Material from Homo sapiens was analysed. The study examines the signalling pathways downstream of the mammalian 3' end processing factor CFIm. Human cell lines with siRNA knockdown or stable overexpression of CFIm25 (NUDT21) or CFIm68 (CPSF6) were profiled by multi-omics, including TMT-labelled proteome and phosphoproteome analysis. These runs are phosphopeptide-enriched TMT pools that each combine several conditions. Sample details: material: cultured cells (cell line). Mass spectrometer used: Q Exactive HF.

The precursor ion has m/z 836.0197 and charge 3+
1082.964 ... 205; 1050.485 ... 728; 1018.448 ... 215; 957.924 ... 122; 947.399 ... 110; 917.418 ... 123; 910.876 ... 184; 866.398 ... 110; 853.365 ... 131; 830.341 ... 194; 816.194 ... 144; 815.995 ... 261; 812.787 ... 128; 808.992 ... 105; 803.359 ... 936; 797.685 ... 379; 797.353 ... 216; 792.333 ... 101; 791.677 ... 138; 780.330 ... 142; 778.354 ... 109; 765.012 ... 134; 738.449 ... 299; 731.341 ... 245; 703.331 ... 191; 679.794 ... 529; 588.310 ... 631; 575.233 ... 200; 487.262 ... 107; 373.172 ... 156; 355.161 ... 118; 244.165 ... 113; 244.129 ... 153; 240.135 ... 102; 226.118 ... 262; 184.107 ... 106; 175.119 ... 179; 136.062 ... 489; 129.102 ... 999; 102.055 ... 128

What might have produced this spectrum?
DKESDKEDGRES(+79.97)PSYDTPSQR
Match confidence: 99%

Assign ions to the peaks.
E immonium = 102.06, y1 = 175.12, b2-H2O = 226.12, b2 = 244.13, b3-H2O = 355.16, b3 = 373.17, y4 = 487.26, b5 = 575.23, y5 = 588.31, b12-H3PO4 2+ = 679.79, b6 = 703.33, y13-H3PO4 2+ = 731.34, y13 2+ = 780.33, y20 3+ = 797.69, prec-H3PO4 3+ = 803.36, prec-NH3 3+ = 830.34, b15-H3PO4 2+ = 853.37, y7 = 866.40, b16-H3PO4 2+ = 910.88, y16-H3PO4 2+ = 917.42, b8 = 947.40, y18-H3PO4 2+ = 1018.45, y9 = 1050.49, y19-H3PO4 2+ = 1082.96